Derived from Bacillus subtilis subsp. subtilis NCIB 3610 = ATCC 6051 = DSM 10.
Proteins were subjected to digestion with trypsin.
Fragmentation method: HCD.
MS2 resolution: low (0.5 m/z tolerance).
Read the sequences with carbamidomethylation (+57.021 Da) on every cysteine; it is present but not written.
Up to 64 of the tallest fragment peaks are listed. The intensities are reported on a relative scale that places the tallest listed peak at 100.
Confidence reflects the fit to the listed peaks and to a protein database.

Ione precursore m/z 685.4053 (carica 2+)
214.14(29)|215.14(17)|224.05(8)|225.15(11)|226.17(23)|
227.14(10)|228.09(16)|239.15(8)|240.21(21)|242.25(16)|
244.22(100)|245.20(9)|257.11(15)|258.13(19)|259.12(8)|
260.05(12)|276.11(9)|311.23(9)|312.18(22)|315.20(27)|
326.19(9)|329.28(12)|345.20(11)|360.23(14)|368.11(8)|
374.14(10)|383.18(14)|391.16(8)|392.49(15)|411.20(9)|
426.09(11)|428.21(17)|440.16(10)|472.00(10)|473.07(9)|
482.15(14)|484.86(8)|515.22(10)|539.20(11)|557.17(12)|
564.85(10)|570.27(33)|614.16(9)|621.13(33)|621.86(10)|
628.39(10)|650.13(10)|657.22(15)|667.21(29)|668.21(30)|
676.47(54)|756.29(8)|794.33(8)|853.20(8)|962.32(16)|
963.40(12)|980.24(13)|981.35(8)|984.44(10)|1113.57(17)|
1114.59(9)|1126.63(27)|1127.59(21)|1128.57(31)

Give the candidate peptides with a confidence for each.
KKEEVQTVLAPK (prob. 99%)

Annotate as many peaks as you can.
y2 at 244.22 | p-18^2 at 676.47 | y11^2 at 621.13 | b10 at 1126.63 | y3 at 315.20 | y2-18 at 226.17 | b2-17 at 240.21 | b10 iso1 at 1127.59 | y10 at 1113.57 | y4 or y8^2 at 428.21 | b2 at 257.11 | y6 at 628.39 | b4 at 515.22 | y9 at 984.44 | y10 iso1 at 1114.59 | y4-17 at 411.20 | y7 at 756.29 | b3-18 at 368.11 | b2-18 at 239.15

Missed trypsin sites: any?
Yes, 2; the enzyme did not cut after K1 and K2.

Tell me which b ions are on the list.
b2, b4 and b10.

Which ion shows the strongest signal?
m/z 244.22 corresponds to y2, i.e. the last 2 residues (PK), charge 1+.

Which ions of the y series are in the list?
y2, y3, y6, y7, y9, y10 and y11.